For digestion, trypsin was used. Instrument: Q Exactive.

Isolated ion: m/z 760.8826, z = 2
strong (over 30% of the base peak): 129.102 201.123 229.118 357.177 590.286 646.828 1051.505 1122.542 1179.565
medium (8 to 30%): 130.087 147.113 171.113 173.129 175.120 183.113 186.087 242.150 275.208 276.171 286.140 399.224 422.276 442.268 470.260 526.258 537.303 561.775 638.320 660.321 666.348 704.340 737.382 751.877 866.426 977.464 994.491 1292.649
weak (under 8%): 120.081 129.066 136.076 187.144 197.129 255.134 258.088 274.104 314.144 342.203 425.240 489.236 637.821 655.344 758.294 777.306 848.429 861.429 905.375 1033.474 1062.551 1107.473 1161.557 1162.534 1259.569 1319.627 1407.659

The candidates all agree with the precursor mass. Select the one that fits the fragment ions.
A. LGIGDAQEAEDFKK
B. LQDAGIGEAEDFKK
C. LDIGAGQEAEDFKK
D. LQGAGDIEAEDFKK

Option C.

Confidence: very strong
Assigned peaks:
* 120.081 = imm. F
* 129.066 = internal-GA
* 129.102 = y1-H2O+
* 130.087 = y1-NH3+
* 147.113 = y1+
* 171.113 = internal-IG
* 186.087 = internal-GQ
* 201.123 = a2+
* 229.118 = b2+
* 242.150 = internal-IGA
* 275.208 = y2+
* 276.171 = internal-FK
* 286.140 = internal-DIG
* 314.144 = internal-GAGQ
* 342.203 = b3+
* 357.177 = internal-DIGA
* 399.224 = b4+
* 422.276 = y3+
* 442.268 = a5+
* 470.260 = b5+
* 489.236 = y8-NH3++
* 526.258 = y9++
* 537.303 = y4+
* 561.775 = y10++
* 590.286 = y11++
* 637.821 = y12-H2O++
* 638.320 = b7-NH3+
* 646.828 = y12++
* 655.344 = b7+
* 666.348 = y5+
* 704.340 = y13++
* 737.382 = y6+
* 751.877 = prec-H2O++
* 866.426 = y7+
* 977.464 = y8-NH3+
* 994.491 = y8+
* 1051.505 = y9+
* 1122.542 = y10+
* 1161.557 = y11-H2O+
* 1162.534 = y11-NH3+
* 1179.565 = y11+
* 1292.649 = y12+